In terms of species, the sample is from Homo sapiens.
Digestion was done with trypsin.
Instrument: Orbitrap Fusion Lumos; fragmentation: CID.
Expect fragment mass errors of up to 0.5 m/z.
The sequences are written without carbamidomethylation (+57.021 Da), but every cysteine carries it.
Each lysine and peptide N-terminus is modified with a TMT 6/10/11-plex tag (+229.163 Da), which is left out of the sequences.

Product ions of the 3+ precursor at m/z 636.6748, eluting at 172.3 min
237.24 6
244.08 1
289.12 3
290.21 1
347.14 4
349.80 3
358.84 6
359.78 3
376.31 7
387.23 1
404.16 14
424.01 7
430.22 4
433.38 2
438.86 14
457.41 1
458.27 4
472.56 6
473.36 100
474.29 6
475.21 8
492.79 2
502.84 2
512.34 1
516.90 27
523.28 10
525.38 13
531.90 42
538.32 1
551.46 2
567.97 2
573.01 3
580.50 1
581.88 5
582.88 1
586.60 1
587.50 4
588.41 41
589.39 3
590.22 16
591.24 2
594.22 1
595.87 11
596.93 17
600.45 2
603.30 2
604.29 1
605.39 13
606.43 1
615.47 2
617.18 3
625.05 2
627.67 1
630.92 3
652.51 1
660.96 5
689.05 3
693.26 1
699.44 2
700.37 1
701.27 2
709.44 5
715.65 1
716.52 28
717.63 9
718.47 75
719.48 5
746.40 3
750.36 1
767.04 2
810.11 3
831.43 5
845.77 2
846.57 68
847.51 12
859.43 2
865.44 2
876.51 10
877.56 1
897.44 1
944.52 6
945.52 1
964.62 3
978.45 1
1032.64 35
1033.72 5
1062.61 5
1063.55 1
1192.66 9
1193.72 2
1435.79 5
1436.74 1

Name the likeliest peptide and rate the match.
DLFIQWCQDPK (near certain, 99%)

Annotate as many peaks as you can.
237.24: y2^2+ | 358.84: y4^2+ | 376.31: y1 | 424.01: b5^2+ | 438.86: y5^2+ | 458.27: b2 | 473.36: y2 | 474.29: y2 M+1 | 516.90: b6^2+ | 531.90: y6^2+ | 588.41: y3 | 589.39: y3 M+1 | 595.87: y7^2+ | 596.93: b7^2+ | 605.39: b3 | 606.43: b3 M+1 | 660.96: b8^2+ | 699.44: y4-NH3 | 700.37: y4-NH3 M+1 | 709.44: b9-H2O^2+ | 716.52: y4 | 717.63: y4 M+1 | 718.47: b4 or b9^2+ | 767.04: b10^2+ | 846.57: b5 | 847.51: b5 M+1 | 876.51: y5 | 877.56: y5 M+1 | 1032.64: b6 | 1033.72: b6 M+1 | 1062.61: y6 | 1063.55: y6 M+1 | 1192.66: b7 | 1193.72: b7 M+1 | 1435.79: b9 | 1436.74: b9 M+1

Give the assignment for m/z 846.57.
m/z 846.57 is identified as b5, representing the first 5 residues (DLFIQ), charge 1+.

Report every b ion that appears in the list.
b2, b3, b5, b6, b7, b8, b9 and b10.

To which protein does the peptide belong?
Cleavage and polyadenylation specificity factor subunit 2 (CPSF2, Q9P2I0), residues 340 to 350.